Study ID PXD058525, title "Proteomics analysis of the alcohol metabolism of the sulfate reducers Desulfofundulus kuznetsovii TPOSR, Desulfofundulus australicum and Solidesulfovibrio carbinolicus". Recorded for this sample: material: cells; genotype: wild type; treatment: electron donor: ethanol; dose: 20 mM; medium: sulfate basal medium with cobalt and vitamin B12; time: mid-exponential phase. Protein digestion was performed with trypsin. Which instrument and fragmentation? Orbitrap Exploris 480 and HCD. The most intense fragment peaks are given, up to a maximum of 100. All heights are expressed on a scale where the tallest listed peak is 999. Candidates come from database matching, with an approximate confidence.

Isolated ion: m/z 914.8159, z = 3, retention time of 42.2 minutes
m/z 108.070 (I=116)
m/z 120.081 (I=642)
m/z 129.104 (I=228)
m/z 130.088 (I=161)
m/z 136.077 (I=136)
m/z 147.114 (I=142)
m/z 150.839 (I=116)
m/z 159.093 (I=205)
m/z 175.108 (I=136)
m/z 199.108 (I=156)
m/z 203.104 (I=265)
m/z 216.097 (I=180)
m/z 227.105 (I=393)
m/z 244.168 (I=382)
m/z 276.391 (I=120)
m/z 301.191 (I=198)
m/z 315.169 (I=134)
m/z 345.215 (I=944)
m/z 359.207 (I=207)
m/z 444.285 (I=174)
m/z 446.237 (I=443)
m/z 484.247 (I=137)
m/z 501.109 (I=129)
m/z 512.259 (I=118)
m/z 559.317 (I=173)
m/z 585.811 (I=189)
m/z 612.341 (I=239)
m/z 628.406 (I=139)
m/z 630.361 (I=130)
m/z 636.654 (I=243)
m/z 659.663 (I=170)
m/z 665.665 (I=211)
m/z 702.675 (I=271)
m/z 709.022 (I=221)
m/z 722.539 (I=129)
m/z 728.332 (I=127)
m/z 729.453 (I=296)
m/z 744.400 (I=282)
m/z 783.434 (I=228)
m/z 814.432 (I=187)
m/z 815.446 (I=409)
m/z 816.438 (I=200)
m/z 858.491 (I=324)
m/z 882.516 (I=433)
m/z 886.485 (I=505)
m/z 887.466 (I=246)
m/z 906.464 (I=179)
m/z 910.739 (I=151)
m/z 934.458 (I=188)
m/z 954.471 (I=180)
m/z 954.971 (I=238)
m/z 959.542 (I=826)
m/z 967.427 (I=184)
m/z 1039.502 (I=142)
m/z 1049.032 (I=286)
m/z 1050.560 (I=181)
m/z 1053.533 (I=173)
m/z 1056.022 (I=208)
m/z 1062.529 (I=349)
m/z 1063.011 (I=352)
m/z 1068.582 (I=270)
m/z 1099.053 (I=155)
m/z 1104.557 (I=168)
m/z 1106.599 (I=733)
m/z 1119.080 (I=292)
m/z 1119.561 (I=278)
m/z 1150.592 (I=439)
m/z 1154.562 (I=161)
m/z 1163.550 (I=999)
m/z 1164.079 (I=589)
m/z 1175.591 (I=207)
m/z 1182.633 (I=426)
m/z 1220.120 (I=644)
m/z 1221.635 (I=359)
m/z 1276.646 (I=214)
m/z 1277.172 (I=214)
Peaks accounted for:
359.207 y3
446.237 y4
559.317 y5
630.361 y6
744.400 y7
815.446 y8
886.485 y9
1150.592 y11
1221.635 y12
783.434 b7
882.516 b8
1068.582 b9
1182.633 b10
612.341 y6-H2O
1050.560 b9-H2O
136.077 immonium Y
159.093 immonium W
Shortlist: {"GERIDIVVWNPEIATYAANALSPSR": "99%"}
Error: +4.4 ppm | Share of listed intensity explained: 24% | Bonds covered: 13 of 24 | From protein: Transcription termination/antitermination protein NusA (nusA, A0A4P6HLR2) | Location: 268-292 | Order taken from the database: G1-V7, P11-I13, T15-Y16, P23-R25
Probably co-isolated: TTPEGSIKPFEGKPEPGDLESELLFTETALVTPK, charge 4, m/z 915.23; its peaks: y1 147.114, b2 203.104, y2 244.168, y3 345.215, y4 444.285, y6 628.406, y7 729.453, b8 814.432, y9 959.542